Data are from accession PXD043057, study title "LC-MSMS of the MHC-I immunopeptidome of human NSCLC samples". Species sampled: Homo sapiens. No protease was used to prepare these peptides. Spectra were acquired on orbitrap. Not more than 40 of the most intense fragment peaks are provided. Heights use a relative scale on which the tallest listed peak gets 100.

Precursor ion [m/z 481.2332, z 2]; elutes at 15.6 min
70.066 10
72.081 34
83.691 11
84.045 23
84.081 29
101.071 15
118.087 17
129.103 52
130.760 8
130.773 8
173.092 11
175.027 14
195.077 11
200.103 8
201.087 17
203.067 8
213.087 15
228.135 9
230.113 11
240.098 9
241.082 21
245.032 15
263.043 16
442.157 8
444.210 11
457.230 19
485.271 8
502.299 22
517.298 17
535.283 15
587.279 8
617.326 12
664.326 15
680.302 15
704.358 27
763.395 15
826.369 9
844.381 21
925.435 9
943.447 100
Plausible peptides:
1. QESDGKAQV: high, 99%
Modified residues: none
Formula: C38H64N12O17
Theoretical neutral mass: 960.4512 Da
Error: +0.6 ppm
Matched intensity: 39%
Bond coverage: 4 of 8
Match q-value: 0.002
Organism: Homo sapiens
Neutral mass: 960.452 Da
Peak annotations:
m/z 118.087: y1
m/z 502.299: y5
m/z 617.326: y6
m/z 704.358: y7
m/z 844.381: b8
m/z 228.135: y2-H2O
m/z 485.271: y5-NH3
m/z 240.098: b2-H2O
m/z 241.082: b2-NH3
m/z 442.157: b4-H2O
m/z 826.369: b8-H2O
m/z 101.071: a1
m/z 230.113: a2
m/z 72.081: imm(V)
m/z 84.045: imm(E-H2O)
m/z 84.081: imm(K-NH3)